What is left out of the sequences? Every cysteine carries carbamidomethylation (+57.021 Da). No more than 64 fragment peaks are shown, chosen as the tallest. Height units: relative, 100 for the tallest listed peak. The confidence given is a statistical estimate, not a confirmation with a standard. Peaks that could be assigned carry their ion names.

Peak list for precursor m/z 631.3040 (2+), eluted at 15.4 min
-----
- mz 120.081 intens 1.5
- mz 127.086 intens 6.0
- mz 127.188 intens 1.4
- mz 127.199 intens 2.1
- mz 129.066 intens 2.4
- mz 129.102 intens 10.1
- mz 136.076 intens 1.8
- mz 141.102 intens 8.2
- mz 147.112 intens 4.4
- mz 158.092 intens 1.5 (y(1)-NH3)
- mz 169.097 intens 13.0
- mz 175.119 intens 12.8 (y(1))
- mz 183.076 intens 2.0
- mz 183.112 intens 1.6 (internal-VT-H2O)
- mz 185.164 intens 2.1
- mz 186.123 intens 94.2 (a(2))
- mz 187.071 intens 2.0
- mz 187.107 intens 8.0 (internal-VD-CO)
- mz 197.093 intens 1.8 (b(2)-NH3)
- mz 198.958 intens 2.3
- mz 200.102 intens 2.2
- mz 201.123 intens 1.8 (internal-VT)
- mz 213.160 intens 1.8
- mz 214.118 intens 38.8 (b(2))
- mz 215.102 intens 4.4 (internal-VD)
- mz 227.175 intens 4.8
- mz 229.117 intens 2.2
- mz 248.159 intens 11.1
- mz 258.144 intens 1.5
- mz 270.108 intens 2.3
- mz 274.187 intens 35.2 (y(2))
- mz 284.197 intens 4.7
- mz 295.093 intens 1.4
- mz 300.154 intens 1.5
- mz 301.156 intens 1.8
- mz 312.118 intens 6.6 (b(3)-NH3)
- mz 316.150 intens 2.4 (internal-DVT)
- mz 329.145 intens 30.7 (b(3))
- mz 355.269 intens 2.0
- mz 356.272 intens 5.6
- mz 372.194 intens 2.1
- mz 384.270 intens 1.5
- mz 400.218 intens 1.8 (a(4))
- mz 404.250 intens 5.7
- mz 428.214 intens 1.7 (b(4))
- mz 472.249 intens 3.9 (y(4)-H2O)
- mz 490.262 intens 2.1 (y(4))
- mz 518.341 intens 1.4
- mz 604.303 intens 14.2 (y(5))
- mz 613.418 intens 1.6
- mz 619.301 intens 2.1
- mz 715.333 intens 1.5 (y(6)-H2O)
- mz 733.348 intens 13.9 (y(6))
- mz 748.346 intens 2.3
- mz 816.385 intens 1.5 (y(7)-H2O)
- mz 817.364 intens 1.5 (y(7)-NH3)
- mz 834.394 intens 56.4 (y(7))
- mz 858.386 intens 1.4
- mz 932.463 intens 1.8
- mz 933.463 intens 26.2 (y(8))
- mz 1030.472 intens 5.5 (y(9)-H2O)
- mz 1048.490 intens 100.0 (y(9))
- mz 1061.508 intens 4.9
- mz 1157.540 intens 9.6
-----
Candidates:
  NVDVTENTDVR 0.99
Chemical formula: C50H84N16O22; Precursor error: -0.9 ppm; Bond coverage: 8 of 10; Neutral mass: 1260.593 Da; Residues the ladder does not order: N1-V2, T8-D9

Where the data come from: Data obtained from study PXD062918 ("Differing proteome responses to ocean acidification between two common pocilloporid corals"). Species of origin: Stylophora pistillata. Sample details: material: whole body tissue; treatment: seawater pCO2 ~480 ppm (control); time: 62 days; medium: seawater at 28 C; method: Q Exactive HF, label-free. The peptides come from proteins digested with trypsin. Peptide fragmentation: HCD.